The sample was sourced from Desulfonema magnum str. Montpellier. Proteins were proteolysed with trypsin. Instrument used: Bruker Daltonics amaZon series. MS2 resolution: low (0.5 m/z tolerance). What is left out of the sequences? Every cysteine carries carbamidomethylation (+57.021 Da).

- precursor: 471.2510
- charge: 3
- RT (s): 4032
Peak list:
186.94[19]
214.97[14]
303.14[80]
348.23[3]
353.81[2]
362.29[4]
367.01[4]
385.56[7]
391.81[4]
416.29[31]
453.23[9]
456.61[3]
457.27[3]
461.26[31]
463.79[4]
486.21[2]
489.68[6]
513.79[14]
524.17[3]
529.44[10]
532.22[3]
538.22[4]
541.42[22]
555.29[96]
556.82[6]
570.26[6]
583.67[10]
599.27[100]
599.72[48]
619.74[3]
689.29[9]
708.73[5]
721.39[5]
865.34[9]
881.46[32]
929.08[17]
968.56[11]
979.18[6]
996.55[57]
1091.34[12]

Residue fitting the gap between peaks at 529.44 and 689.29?
Observed difference: 159.85. Matching residue: cysteine (C) with carbamidomethylation. Residue mass: 160.03.

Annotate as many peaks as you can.
y3 303.14; y4 416.29; y5 529.44; y6 689.29; y9^2 513.79; y11^2 599.27; b2 214.97; b7^2 362.29; b9 996.55; b10^2 555.29; b11^2 583.67; b8-H2O 865.34; b9-H2O^2 489.68; a2 186.94

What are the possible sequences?
1) DVGNHVTCIIGAR (high)

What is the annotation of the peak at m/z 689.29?
The peak at m/z 689.29 belongs to y6, i.e. the last 6 residues (CIIGAR), charge 1+.